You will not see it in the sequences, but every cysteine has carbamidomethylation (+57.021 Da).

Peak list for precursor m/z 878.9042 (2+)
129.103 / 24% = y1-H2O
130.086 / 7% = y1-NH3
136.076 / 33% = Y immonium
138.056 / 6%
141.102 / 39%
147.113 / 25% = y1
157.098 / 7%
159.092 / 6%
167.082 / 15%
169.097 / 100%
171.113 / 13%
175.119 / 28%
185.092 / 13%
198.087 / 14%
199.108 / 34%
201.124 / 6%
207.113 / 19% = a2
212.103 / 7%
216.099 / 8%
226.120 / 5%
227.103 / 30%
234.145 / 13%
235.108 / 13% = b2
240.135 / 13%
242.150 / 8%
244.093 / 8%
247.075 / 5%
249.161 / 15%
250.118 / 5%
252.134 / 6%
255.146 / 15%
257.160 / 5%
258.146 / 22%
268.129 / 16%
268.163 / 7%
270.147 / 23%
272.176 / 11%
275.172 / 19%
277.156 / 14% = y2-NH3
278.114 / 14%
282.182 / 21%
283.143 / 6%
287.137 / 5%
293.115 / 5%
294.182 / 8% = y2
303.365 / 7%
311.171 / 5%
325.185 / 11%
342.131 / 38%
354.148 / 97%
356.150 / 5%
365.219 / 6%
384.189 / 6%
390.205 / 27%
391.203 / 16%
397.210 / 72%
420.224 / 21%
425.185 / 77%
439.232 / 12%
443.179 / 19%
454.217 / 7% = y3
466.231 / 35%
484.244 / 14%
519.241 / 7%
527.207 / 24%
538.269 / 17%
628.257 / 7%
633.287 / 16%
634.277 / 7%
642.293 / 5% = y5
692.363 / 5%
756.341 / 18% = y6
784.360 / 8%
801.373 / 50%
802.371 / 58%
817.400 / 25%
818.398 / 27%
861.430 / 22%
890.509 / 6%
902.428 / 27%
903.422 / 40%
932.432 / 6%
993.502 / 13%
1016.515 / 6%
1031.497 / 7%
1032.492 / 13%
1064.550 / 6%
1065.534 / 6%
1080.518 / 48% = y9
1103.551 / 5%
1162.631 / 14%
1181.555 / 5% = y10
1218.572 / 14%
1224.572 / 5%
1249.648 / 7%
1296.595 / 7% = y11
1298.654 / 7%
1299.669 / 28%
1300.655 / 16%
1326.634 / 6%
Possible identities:
1. YAPEDTPNINSTCFK - 0.90
Mods: only the fixed ones | Mass error: +9.4 ppm | Explained intensity: 13% | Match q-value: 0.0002 | Neutral mass: 1755.794 Da | Stretches of unproven order: Y1-A2, P3-E4, P7-I9, S11-T12

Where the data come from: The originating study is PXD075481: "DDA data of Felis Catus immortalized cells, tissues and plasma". The sample under study is from Felis catus. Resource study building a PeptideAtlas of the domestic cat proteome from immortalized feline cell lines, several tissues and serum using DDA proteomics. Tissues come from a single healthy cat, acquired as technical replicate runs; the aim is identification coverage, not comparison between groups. Sample conditions: material: brain tissue; health: healthy. The protein sample was treated with trypsin for digestion. The spectra come from Q Exactive HF, and fragmentation was by HCD.